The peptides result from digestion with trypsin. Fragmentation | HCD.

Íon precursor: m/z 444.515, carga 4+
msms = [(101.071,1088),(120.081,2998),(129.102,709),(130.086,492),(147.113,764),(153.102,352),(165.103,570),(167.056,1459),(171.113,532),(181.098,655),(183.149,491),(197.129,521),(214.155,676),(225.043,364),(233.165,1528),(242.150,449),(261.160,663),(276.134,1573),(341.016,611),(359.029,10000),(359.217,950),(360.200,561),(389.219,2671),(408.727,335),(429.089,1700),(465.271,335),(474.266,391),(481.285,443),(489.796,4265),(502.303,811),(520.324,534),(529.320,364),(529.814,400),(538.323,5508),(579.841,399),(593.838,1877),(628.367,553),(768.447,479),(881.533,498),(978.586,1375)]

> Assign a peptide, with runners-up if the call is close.
1. LFQLPTPPLSRHQLK, probability 99%

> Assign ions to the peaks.
101.071 (immonium Q) | 120.081 (immonium F) | 129.102 (y1-H2O) | 130.086 (y1-NH3) | 147.113 (y1) | 214.155 (internal QL-CO) | 233.165 (a2) | 242.150 (internal QL) | 261.160 (b2) | 276.134 (internal FQ) | 359.217 (y9^3+) | 389.219 (b3) | 481.285 (y8-NH3^2+) | 489.796 (y8^2+) | 502.303 (b4) | 529.320 (y9-H2O^2+) | 529.814 (y9-NH3^2+) | 538.323 (y9^2+) | 579.841 (y10-H2O^2+) | 628.367 (y11-H2O^2+) | 768.447 (y6) | 881.533 (y7) | 978.586 (y8)

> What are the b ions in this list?
b2, b3 and b4.